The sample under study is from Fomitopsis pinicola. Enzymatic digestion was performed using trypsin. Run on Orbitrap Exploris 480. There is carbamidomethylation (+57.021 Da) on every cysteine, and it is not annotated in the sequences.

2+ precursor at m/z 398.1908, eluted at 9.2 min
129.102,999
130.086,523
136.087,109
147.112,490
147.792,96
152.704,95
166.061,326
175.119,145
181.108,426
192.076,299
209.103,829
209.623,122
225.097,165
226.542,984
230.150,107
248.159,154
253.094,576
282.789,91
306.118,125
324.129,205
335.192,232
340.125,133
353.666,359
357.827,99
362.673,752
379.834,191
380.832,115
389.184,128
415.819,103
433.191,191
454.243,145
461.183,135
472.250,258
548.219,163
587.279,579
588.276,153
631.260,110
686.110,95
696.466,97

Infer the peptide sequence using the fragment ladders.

The precursor ion at m/z 398.1908 carries charge 2+, so its neutral mass is 794.367 Da.

y series, read from the C-terminus, starting from water plus a proton (19.018):
y1 147.112: +128.094 = K
y2 248.159: +101.047 = T
y3 335.192: +87.033 = S
y4 472.250: +137.058 = H
y5 587.279: +115.029 = D
How far from the last y ion to MH+? 208.10 = possibly A + H

Reading from the N-terminal end, the b series starts at a proton (1.007):
b2 209.103: +208.096 = possibly A + H
b3 324.129: +115.026 = D
b4 461.183: +137.054 = H
b5 548.219: +87.036 = S
Subtract the last b ion from the whole peptide (MH+, less water): 229.14 = possibly K + T

That gives (208.096 Da)DHSTK; these steps do not settle the rest.

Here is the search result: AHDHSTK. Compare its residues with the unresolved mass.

AH weighs 208.096, for the gap of 208.096.
Total: 794.367 Da calculated, 794.367 Da from the precursor.

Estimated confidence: 0.99
Fragment annotation:
ion	m/z
y1-H2O	129.102
y1-NH3	130.086
y1	147.112
a2	181.108
b2	209.103
internal HS	225.097
y2-H2O	230.150
y2	248.159
internal HD	253.094
b3-H2O	306.118
b3	324.129
y3	335.192
internal DHS	340.125
y6-H2O^2	353.666
y6^2	362.673
precursor-H2O^2	389.184
a4	433.191
y4-H2O	454.243
b4	461.183
y4	472.250
b5	548.219
y5	587.279
b6-H2O	631.260